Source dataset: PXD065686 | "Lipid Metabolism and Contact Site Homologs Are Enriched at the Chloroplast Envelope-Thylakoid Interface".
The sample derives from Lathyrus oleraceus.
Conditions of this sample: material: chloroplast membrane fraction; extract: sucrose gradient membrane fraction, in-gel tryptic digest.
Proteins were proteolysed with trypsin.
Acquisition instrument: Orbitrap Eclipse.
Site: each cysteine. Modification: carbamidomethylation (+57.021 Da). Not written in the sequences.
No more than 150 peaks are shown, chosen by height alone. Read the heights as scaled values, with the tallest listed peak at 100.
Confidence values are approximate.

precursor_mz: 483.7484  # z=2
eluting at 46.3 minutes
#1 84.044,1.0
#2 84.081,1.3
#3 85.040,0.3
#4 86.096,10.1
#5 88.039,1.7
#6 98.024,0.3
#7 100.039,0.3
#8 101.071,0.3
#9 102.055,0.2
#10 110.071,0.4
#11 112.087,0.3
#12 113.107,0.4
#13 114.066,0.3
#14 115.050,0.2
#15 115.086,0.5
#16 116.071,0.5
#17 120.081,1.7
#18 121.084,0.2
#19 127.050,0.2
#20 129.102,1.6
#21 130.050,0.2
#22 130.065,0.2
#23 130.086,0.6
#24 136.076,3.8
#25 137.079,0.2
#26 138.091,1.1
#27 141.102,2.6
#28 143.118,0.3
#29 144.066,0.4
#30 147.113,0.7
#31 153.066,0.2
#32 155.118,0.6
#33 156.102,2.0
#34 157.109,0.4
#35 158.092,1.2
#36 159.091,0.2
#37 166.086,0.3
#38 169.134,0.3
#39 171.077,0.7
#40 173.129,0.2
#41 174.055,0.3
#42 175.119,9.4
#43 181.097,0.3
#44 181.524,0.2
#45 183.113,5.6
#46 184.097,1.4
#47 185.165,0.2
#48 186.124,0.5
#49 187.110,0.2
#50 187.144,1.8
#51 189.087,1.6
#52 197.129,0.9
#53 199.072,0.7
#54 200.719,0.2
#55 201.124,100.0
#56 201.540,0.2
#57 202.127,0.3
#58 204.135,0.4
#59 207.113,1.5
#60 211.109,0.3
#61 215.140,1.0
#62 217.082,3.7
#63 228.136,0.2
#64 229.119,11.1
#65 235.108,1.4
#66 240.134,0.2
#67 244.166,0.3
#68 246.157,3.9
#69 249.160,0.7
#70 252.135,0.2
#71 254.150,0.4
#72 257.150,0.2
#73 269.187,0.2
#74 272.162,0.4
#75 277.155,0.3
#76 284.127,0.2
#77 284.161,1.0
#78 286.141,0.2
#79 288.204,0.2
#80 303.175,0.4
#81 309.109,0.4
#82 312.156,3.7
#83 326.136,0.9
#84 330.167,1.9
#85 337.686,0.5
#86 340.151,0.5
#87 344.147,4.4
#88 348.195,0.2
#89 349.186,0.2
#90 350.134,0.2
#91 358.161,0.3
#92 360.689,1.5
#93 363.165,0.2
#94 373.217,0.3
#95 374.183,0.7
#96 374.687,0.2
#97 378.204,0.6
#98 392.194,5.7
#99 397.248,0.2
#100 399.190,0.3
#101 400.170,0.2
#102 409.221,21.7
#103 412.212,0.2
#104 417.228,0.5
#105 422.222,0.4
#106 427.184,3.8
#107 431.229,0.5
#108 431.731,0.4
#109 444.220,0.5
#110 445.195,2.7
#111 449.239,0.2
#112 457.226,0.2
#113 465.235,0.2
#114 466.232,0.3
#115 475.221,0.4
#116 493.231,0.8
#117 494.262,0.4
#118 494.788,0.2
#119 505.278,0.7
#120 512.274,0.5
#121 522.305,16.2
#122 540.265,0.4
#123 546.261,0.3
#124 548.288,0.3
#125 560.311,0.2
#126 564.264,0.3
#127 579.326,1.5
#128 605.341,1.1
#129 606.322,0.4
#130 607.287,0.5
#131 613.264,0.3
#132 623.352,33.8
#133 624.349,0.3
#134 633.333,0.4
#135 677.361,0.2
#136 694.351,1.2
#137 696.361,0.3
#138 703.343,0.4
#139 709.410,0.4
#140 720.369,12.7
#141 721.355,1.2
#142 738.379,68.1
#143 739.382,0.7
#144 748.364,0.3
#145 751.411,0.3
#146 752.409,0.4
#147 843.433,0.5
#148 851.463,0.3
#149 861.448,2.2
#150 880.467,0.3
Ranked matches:
* DLDTIYAR | 99%
Mods: none
Mass error: +0.5 ppm
Explained intensity: 87%
Bond coverage: 7 of 7
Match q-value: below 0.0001
Precursor neutral mass: 965.482 Da
What each peak is: 175.119 = y1 | 246.157 = y2 | 409.221 = y3 | 522.305 = y4 | 623.352 = y5 | 738.379 = y6 | 851.463 = y7 | 229.119 = b2 | 344.147 = b3 | 445.195 = b4 | 157.109 = y1-H2O | 158.092 = y1-NH3 | 392.194 = y3-NH3 | 505.278 = y4-NH3 | 605.341 = y5-H2O | 606.322 = y5-NH3 | 303.175 = y5-H2O++ | 720.369 = y6-H2O | 721.355 = y6-NH3 | 360.689 = y6-H2O++ | 417.228 = y7-H2O++ | 211.109 = b2-H2O | 326.136 = b3-H2O | 427.184 = b4-H2O | 540.265 = b5-H2O | 88.039 = a1 | 201.124 = a2 | 187.144 = TI-CO internal | 189.087 = DT-CO internal | 197.129 = TI-H2O internal | 199.072 = DT-H2O internal | 207.113 = YA-CO internal | 215.140 = TI internal | 217.082 = DT internal | 235.108 = YA internal | 249.160 = IY-CO internal | 277.155 = IY internal | 312.156 = LDT-H2O internal | 330.167 = LDT internal | 348.195 = IYA internal | 378.204 = TIY internal | 449.239 = TIYA internal | 493.231 = DTIY internal | 86.096 = imm L/I | 112.087 = imm R-NH3 | 136.076 = imm Y | 137.079 = imm Y isotope | 202.127 = a2 isotope | 739.382 = y6 isotope